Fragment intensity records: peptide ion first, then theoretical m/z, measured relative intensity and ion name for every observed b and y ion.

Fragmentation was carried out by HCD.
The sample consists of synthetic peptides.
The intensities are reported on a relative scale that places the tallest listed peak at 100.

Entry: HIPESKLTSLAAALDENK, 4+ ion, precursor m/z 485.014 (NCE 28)
147.113   21 "y1",
251.150   100 "b2",
261.156   19 "y2",
309.658   15 "y5^2+",
345.177   7 "y6^2+",
380.695   3 "y7^2+",
390.198   14 "y3",
403.232   2 "b7^2+",
477.246   9 "b4",
497.272   16 "b9^2+",
505.225   88 "y4",
553.814   26 "b10^2+",
589.332   27 "b11^2+",
618.309   88 "y5",
624.851   23 "b12^2+",
660.370   8 "b13^2+",
689.346   62 "y6",
692.373   6 "b6",
760.384   33 "y7",
831.421   4 "y8"

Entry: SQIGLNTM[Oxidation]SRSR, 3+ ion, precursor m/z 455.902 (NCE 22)
175.119   1 "y1",
216.098   39 "b2",
253.146   1 "y4^2+",
262.151   1 "y2",
326.663   1 "y5^2+",
329.182   5 "b3",
377.187   1 "y6^2+",
386.203   1 "b4",
434.209   4 "y7^2+",
490.751   4 "y8^2+",
499.287   1 "b5",
519.261   70 "y9^2+",
575.803   100 "y10^2+",
639.833   1 "y11^2+"

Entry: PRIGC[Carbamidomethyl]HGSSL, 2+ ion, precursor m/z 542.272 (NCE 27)
219.134   19 "y2",
254.161   17 "b2",
361.182   30 "b6^2+",
389.693   59 "b7^2+",
433.208   79 "b8^2+",
476.725   100 "b9^2+",
584.297   23 "b5",
721.356   44 "b6"

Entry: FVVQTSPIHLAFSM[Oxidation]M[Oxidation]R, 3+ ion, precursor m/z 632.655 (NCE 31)
175.119   7 "y1",
247.144   100 "b2",
346.213   12 "b3",
512.739   24 "y8^2+",
556.222   10 "y4",
569.281   3 "y9^2+",
617.807   32 "y10^2+",
661.323   29 "y11^2+",
703.290   12 "y5",
711.847   56 "y12^2+",
759.404   8 "b7",
774.327   42 "y6",
775.876   29 "y13^2+",
825.411   65 "y14^2+",
874.945   6 "y15^2+",
887.411   21 "y7",
1024.470   13 "y8",
1137.554   3 "y9",
1234.607   7 "y10"

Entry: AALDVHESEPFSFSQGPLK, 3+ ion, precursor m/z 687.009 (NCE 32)
143.081   20 "b2",
147.113   28 "y1",
260.197   10 "y2",
357.250   14 "y3",
371.193   10 "b4",
414.271   27 "y4",
470.261   10 "b5",
525.249   7 "b10^2+",
542.330   13 "y5",
554.295   24 "y10^2+",
607.320   7 "b6",
629.362   50 "y6",
736.362   14 "b7",
776.430   41 "y7",
823.394   17 "b8",
863.462   100 "y8",
952.437   52 "b9",
1010.531   24 "y9",
1107.583   23 "y10"